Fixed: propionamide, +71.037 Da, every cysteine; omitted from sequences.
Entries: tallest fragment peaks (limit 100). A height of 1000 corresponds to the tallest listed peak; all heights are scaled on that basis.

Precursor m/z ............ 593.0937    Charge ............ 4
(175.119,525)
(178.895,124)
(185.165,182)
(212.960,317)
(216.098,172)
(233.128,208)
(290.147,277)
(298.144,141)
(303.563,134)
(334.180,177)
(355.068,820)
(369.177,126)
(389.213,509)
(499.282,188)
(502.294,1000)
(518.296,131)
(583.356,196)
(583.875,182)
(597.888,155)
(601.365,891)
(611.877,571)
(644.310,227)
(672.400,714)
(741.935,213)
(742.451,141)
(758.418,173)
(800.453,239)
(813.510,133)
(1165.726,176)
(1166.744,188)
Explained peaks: 175.119 y1; 290.147 y2; 389.213 y3; 502.294 y4; 601.365 y5; 672.400 y6; 800.453 y7; 813.510 b8; 1165.726 b12; 611.877 b13++; 741.935 b15++; 583.356 y5-H2O; 216.098 int. SQ
Proposed peptide: KIISTAKAPAAIGPYSQAVLVDR
Match probability: 99%
Formula: C107H181N29O31; Monoisotopic mass: 2368.3478 Da; Precursor mass error: -0.9 ppm; Protein: 2-iminobutanoate/2-iminopropanoate deaminase (RIDA, Q3T114); Residues: 7-29; Species: Bos taurus; Precursor neutral mass: 2368.346 Da; Order not shown by the fragments: K1-A8, P9-I12, P14-Y15

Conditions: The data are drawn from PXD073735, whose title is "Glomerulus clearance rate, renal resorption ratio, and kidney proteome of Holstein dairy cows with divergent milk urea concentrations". The specimen is from Bos taurus. Recorded for this sample: strain: German Holstein; material: kidney cortex and medulla; medium: total mixed ration, 15% crude protein. Protein cleavage by trypsin. Note that the instrument was Q Exactive HF.